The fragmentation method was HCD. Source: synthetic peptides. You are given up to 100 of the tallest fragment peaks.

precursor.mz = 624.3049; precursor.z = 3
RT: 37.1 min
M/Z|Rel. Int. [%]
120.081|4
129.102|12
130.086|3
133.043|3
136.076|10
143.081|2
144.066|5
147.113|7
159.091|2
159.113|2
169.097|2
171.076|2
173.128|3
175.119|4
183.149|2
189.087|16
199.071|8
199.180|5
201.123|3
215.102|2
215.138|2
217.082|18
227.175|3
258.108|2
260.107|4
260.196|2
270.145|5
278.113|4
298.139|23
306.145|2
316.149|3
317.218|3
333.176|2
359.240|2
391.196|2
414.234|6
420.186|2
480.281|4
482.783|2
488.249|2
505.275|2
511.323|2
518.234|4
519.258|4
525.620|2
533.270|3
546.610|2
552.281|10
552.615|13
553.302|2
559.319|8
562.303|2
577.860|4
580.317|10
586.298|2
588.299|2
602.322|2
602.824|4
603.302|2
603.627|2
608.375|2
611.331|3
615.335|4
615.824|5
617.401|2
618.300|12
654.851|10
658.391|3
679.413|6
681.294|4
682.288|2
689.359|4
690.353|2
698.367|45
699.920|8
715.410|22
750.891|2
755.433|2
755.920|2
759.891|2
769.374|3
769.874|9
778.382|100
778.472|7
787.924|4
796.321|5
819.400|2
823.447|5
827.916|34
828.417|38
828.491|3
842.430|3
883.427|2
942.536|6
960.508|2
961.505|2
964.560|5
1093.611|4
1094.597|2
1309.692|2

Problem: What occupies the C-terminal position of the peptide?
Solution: K, lysine.

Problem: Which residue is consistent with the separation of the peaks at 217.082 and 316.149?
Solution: For a gap of 99.067, the match is valine (V), with residue mass 99.068.

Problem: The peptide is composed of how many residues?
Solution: 16 residues long.

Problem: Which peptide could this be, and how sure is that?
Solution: DTVC[Carbamidomethyl]SSQEWVAKYGLK
Confidence: 0.99
Also possible: nothing close

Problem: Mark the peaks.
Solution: 129.102 -> y1-H2O, 130.086 -> y1-NH3, 133.043 -> C(cam) immonium, 136.076 -> Y immonium, 147.113 -> y1, 159.091 -> W immonium, 159.113 -> y3(2+), 173.128 -> TV-CO internal, 189.087 -> a2, 199.071 -> b2-H2O, 201.123 -> TV internal, 217.082 -> b2, 258.108 -> QE internal, 260.107 -> VC[Carbamidomethyl] internal, 260.196 -> y2, 298.139 -> b3-H2O, 316.149 -> b3, 317.218 -> y3, 480.281 -> y4, 482.783 -> y8(2+), 519.258 -> y13(3+), 552.281 -> y14(3+), 552.615 -> y14(3+) M+1, 602.824 -> y10-NH3(2+), 608.375 -> y5, 611.331 -> y10(2+), 618.300 -> p-H2O(3+), 654.851 -> y11(2+), 679.413 -> y6, 689.359 -> y12-H2O(2+), 698.367 -> y12(2+), 769.374 -> y13-H2O(2+), 769.874 -> y13-NH3(2+), 778.382 -> y13(2+), 819.400 -> y14-NH3(2+), 827.916 -> y14(2+), 828.417 -> y14(2+) M+1, 964.560 -> y8, 1093.611 -> y9